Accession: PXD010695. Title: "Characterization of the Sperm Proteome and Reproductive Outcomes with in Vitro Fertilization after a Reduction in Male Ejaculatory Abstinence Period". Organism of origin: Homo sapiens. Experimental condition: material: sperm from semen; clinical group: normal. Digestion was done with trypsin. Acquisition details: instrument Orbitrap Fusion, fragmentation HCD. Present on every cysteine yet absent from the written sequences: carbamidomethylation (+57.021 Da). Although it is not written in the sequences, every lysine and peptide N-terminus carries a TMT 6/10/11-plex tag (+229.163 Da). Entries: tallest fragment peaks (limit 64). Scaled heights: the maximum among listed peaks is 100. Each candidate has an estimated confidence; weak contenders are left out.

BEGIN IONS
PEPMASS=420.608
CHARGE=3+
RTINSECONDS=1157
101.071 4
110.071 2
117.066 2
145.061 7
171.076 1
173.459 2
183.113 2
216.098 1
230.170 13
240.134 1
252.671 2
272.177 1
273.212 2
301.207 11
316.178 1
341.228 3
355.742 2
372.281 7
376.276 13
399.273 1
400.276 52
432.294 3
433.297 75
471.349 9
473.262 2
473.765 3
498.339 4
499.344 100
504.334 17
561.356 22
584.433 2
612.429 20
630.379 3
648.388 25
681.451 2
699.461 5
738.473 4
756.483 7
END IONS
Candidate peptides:
1. AVVISGAGK - 99%
Calculated monoisotopic mass: 1258.8015 Da; Intensity explained: 92%; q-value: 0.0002; Measured neutral mass: 1258.802 Da
Matched peaks: SG-CO internal (117.066) | SG internal (145.061) | SGA internal (216.098) | cleaved tag (230.170) | y3++ (252.671) | a1+ (273.212) | b1+ (301.207) | a2+ (372.281) | y1+ (376.276) | b2+ (400.276) | y2+ (433.297) | a3+ (471.349) | b3+ (499.344) | y3+ (504.334) | y4+ (561.356) | a4+ (584.433) | b4+ (612.429) | y5-H2O+ (630.379) | y5+ (648.388) | b5-H2O+ (681.451) | b5+ (699.461) | b6-H2O+ (738.473) | b6+ (756.483)